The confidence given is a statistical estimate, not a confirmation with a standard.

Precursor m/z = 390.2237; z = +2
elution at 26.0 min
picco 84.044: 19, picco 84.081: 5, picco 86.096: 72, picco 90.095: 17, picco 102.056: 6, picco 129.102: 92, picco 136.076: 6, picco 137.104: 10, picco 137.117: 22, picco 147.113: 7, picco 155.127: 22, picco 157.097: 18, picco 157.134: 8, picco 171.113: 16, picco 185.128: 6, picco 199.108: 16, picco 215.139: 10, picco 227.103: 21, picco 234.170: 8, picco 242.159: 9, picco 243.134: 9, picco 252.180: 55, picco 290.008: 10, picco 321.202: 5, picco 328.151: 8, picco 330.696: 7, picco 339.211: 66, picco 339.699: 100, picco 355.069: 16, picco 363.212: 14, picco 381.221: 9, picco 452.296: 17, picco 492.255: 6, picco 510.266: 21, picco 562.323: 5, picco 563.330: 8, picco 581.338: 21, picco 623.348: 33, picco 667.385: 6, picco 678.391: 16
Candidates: {"TPEIPSK[Label:13C(6)15N(2)]": 0.50, "TPELPSK[Label:13C(6)15N(2)]": 0.50}
Measured neutral mass: 778.433 Da
Annotation, taking the likeliest candidate:
mz,ion
84.044,immonium E-H2O
86.096,immonium L/I
102.056,immonium E
137.117,y1-H2O
155.127,y1
171.113,a2
199.108,b2
215.139,internal EI-CO
227.103,internal PE
242.159,y2
243.134,internal EI
321.202,y3-H2O
328.151,b3
330.696,y6-H2O 2+
339.211,y3
339.699,y6 2+
381.221,precursor-H2O 2+
452.296,y4
563.330,y5-H2O
581.338,y5
678.391,y6

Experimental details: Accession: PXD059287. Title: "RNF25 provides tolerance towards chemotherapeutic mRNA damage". Sample from Homo sapiens. Sample conditions: strain: HAP1; material: cells; dose: 5 µM; time: 4 hours; extract: diGly (ubiquitin remnant) peptide enrichment. Digestion of the proteins employed trypsin. Mass spectrometer Q Exactive Plus, fragmentation HCD.